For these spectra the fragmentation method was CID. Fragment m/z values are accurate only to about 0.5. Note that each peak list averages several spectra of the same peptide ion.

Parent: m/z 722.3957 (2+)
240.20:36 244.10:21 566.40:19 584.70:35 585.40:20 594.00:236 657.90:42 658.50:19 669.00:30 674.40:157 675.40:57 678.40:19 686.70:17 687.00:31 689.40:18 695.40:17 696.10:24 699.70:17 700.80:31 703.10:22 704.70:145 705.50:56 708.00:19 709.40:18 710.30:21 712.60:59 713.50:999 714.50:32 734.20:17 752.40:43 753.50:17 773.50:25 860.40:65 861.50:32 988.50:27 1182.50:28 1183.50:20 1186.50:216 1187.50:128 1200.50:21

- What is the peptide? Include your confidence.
  EKPTQSVPVSFPK [99%]

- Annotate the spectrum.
  240.20 -> b2-H2O, 244.10 -> y2, 594.00 -> y11++, 657.90 -> y12++, 674.40 -> y6, 675.40 -> y6 isotope, 713.50 -> precursor-H2O++, 752.40 -> b7-H2O, 753.50 -> b7-H2O isotope, 773.50 -> y7, 860.40 -> y8, 861.50 -> y8 isotope, 988.50 -> y9, 1182.50 -> b11-H2O, 1186.50 -> y11, 1187.50 -> y11 isotope, 1200.50 -> b11